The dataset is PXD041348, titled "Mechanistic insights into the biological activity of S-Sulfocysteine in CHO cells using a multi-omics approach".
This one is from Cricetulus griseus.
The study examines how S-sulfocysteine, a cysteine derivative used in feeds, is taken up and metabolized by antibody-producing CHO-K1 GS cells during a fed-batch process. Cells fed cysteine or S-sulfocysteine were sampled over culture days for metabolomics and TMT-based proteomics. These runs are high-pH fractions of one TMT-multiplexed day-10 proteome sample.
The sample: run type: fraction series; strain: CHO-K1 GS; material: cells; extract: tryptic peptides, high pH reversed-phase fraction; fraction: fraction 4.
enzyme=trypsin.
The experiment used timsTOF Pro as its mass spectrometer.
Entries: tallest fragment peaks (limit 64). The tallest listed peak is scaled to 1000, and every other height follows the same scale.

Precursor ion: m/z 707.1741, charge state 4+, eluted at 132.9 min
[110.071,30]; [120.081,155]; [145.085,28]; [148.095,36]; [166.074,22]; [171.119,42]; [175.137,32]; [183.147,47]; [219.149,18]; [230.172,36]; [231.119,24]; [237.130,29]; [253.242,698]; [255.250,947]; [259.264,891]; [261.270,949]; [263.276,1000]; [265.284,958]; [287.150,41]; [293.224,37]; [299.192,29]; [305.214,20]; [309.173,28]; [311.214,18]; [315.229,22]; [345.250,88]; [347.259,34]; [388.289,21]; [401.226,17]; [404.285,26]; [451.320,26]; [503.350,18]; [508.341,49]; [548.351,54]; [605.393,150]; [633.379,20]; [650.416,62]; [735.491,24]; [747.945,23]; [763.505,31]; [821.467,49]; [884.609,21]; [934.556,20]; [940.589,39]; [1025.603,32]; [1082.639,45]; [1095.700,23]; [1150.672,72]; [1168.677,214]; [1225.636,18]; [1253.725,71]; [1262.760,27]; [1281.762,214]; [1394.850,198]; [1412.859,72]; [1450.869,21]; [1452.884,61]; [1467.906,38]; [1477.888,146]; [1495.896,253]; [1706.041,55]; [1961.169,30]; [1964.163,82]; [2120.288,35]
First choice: [TMTpro]-K[TMTpro]ESQSILTPLVSLDTPGK[TMTpro]
ID confidence: 0.99
PTMs: a TMTpro tag on the N-terminus, a TMTpro tag on K1 and a TMTpro tag on K18 | Chemical formula: C108[13C]21H220N24[15N]6O38 | Theoretical neutral mass: 2824.6731 Da | Precursor error: -2.1 ppm | Bond coverage: 10 of 17 | Source protein: Glyoxalase domain-containing protein 4 (Glod4, G3HTG9) | Location: 220-237 | Taxon: Cricetulus griseus | Residues whose order the peaks leave open: K1-S5, P9-L10, V11-S12, D14-T15
Peak labels: y1 at 451.320, y2 at 508.341, y3 at 605.393, y5 at 821.467, y6 at 934.556, b5 at 1168.677, b6 at 1281.762, b7 at 1394.850, b8 at 1495.896, b10 at 1706.041, b5-H2O at 1150.672, b8-H2O at 1477.888, a8 at 1467.906, intact tag at 305.214
Probable co-eluting peptide: [TMTpro]-VVFIFDPDK[TMTpro]K[TMTpro] [z=3] - b2 at 503.350, b3 at 650.416, b4 at 763.505, b6 at 1025.603, y4 at 1095.700